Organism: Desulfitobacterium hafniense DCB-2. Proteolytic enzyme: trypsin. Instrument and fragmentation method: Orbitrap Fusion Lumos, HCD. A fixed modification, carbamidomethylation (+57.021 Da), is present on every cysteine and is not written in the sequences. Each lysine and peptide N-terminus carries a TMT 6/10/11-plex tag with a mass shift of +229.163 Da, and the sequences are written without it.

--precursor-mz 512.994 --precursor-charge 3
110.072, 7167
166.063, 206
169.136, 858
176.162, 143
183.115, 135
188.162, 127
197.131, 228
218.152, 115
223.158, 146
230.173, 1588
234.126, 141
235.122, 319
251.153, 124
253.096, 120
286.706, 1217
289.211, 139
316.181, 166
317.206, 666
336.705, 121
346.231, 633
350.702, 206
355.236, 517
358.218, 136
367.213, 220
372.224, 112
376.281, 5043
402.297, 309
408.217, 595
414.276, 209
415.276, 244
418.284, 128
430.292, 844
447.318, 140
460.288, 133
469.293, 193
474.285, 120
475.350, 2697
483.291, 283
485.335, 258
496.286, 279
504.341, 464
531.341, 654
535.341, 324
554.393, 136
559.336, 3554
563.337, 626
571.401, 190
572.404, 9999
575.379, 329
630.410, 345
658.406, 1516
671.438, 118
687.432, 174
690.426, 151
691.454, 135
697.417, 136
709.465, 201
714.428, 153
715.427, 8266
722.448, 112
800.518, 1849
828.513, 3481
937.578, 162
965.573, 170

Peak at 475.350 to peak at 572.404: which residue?
For a gap of 97.054, the match is proline (P), with residue mass 97.053.

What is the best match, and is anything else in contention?
SLEVGLHPVK (high, 99%)

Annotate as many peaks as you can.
{"y3": 572.40, "b5": 715.43, "imm. H": 110.07, "y1": 376.28, "b3": 559.34, "b6": 828.51, "y2": 475.35, "a6": 800.52, "tag ion": 230.17, "b4": 658.41, "y3 2+": 286.71, "internal-PV-CO": 169.14, "b2": 430.29, "b1": 317.21, "a3": 531.34, "y4 2+": 355.24, "a4": 630.41, "internal-HP": 235.12, "a2": 402.30, "b7 2+": 483.29, "internal-PV": 197.13, "y4": 709.47, "a5": 687.43, "b7": 965.57, "a7": 937.58, "internal-LH-CO": 223.16, "a1": 289.21, "b5-H2O": 697.42, "y3-H2O": 554.39, "y4-H2O": 691.45, "internal-LH": 251.15, "b7-H2O 2+": 474.29}

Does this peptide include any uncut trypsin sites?
No missed sites.

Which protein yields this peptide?
GTP 3',8-cyclase (moaA, B8FNT1), residues 146 to 155.

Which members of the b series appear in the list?
b1, b2, b3, b4, b5, b6 and b7.